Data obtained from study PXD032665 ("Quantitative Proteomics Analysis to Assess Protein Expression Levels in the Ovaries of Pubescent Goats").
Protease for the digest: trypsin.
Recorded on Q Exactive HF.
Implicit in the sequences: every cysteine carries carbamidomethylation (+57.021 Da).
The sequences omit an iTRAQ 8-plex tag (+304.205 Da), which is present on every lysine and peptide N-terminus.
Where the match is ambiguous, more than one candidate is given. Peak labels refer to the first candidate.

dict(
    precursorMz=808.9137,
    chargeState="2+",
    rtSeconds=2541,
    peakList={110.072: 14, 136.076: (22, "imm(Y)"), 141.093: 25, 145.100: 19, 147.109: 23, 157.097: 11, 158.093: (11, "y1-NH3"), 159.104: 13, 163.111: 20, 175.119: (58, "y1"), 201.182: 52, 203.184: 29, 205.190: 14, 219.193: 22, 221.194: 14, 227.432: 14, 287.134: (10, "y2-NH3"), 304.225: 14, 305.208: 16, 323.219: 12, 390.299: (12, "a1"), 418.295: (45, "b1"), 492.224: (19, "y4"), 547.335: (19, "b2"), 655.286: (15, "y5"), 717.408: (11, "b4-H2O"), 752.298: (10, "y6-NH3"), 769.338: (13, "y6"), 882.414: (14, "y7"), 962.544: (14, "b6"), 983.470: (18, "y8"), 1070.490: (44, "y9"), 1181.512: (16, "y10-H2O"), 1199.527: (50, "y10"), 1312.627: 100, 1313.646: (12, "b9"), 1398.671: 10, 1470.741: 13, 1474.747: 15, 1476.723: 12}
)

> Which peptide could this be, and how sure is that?
* LESTLNYGMER, probability 0.99